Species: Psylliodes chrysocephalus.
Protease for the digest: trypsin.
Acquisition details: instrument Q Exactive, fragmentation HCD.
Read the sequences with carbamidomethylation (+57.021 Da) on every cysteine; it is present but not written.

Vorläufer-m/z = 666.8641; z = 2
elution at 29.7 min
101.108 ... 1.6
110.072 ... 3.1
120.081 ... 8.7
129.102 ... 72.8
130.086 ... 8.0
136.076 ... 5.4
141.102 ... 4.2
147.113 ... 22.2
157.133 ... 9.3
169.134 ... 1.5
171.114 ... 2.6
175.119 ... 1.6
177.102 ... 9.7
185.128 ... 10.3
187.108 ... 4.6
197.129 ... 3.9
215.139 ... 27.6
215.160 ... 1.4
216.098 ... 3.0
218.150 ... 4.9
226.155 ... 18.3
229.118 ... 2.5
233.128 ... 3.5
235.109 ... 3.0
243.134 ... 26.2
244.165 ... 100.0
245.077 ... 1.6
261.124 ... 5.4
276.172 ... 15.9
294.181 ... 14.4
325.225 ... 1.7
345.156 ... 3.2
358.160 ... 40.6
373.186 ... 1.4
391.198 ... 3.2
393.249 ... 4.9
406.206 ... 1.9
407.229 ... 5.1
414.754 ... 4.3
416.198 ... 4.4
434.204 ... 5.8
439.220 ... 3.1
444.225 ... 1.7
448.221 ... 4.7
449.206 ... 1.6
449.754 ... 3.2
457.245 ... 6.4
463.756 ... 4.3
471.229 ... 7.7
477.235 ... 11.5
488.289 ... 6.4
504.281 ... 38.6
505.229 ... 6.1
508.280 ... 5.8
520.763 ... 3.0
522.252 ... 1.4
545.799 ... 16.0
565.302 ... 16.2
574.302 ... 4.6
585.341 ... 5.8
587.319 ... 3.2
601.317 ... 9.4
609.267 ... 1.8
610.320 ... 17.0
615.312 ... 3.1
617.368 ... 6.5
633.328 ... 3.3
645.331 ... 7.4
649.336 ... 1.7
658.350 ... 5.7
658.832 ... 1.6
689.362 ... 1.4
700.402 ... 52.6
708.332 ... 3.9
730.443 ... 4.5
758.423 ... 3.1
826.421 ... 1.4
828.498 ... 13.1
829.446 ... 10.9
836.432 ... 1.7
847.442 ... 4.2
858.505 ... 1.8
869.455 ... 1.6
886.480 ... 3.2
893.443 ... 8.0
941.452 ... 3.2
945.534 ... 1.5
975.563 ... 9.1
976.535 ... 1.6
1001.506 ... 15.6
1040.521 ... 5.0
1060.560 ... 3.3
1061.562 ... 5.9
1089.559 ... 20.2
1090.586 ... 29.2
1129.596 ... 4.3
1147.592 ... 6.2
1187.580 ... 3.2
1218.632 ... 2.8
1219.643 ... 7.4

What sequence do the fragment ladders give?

The precursor appears at m/z 666.8641 with charge 2+; its neutral mass is 1331.714 Da.

y series from the C-terminal end, starting value H2O + H+ (19.018):
y1 147.113: +128.095 = K
y2 244.165: +97.052 = P
y3 407.229: +163.064 = Y
y4 504.281: +97.052 = P
y6 700.402: +196.121 = possibly P + V (order not shown)
y7 828.498: +128.096 = K
y8 975.563: +147.065 = F
y9 1090.586: +115.023 = D
y10 1219.643: +129.057 = E
The last y ion falls 113.08 short of MH+, which corresponds to L/I

The b series goes from the N-terminus, and its starting value is a proton (1.007):
b2 243.134: +242.127 = possibly E + L/I, or K + N (order not shown)
b3 358.160: +115.026 = D
b4 505.229: +147.069 = F
b5 633.328: +128.099 = K
b7 829.446: +196.118 = possibly P + V (order not shown)
b9 1089.559: +260.113 = possibly L/I + M(+15.99), or P + Y (order not shown)
End of the b ladder to MH+ - H2O: 225.15 = possibly K + P (order not shown)

That gives LEDFK<196.118>PYPK; these steps do not settle the rest. I and L are not distinguished.

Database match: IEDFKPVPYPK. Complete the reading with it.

196.118 Da is PV, whose residues add up to 196.121.
Its calculated mass is 1331.713 Da, and the precursor gives 1331.714.

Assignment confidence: 99%
Assignments: {"immonium K": 101.11, "immonium F": 120.08, "y1-18": 129.10, "y1-17": 130.09, "immonium Y": 136.08, "y1": 147.11, "PV-28 internal": 169.13, "PV internal": 197.13, "a2": 215.14, "y2-18": 226.16, "PY-28 internal": 233.13, "b2": 243.13, "y2": 244.17, "ED internal": 245.08, "PY internal": 261.12, "FK internal": 276.17, "PVP internal": 294.18, "KPV internal": 325.23, "b3": 358.16, "DFK internal": 391.20, "y3": 407.23, "y7^2+": 414.75, "PVPY internal": 457.25, "b8^2+": 463.76, "a4": 477.24, "y8^2+": 488.29, "y4": 504.28, "b4": 505.23, "y9^2+": 545.80, "y10-18^2+": 601.32, "y10^2+": 610.32, "b5-18": 615.31, "b5": 633.33, "precursor-17^2+": 658.35, "y6": 700.40, "y7": 828.50, "b7": 829.45, "y8": 975.56, "a9": 1061.56, "b9": 1089.56, "y9": 1090.59, "y10": 1219.64}